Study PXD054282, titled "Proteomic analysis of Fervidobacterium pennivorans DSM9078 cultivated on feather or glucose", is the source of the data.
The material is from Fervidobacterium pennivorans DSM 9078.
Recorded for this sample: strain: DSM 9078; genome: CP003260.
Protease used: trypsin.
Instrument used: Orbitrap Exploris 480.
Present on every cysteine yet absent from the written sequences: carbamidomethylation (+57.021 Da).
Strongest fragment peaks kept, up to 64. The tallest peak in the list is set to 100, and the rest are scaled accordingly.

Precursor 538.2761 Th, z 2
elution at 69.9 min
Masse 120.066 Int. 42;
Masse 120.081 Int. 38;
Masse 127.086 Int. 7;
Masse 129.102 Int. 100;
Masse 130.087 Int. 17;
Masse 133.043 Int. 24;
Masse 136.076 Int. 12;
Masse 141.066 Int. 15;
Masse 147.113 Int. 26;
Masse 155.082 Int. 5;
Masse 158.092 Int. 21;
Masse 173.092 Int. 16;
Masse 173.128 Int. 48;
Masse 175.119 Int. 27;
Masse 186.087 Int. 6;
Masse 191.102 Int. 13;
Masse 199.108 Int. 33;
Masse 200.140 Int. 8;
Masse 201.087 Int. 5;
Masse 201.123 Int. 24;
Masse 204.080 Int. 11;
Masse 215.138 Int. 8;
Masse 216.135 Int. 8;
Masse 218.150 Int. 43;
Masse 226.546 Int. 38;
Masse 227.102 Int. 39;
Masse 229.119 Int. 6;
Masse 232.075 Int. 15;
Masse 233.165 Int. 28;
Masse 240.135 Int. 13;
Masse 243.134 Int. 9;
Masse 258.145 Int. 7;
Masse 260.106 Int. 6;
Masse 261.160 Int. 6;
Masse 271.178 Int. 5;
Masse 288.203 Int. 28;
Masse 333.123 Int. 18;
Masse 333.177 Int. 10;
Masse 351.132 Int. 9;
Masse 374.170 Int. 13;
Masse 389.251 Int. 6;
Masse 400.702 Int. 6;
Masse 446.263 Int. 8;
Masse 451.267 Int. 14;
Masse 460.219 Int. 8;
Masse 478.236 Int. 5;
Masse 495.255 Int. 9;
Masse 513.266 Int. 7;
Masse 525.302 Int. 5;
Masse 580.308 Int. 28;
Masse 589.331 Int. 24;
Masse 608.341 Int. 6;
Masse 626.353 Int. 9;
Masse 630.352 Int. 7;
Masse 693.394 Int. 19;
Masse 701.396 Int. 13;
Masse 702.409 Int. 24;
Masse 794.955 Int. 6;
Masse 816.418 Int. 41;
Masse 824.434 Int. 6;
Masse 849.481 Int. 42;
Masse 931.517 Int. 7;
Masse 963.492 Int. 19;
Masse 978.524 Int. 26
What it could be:
1) SLGPSALVCAT | near certain, 99%
PTMs: only the fixed ones
Chemical formula: C45H78N12O16S
Calculated monoisotopic mass: 1074.5379 Da
Mass error: -0.3 ppm
Intensity explained: 21%
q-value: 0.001
From protein: Probable glycine dehydrogenase (decarboxylating) subunit 1 (gcvPA, H9UCE7)
Location: 417-427
Taxon: Fervidobacterium pennivorans
Termini: one end was not made by the enzyme
Order not fixed by the main ion series: S1-L2, P4-A6
What each peak is: 120.066 (y1) | 133.043 (imm. C(cam)) | 173.092 (y2-H2O) | 173.128 (a2) | 191.102 (y2) | 201.123 (b2) | 240.135 (b3-H2O) | 258.145 (b3) | 333.123 (y3-H2O) | 351.132 (y3) | 495.255 (b6-H2O) | 513.266 (b6) | 608.341 (b7-H2O) | 626.353 (b7)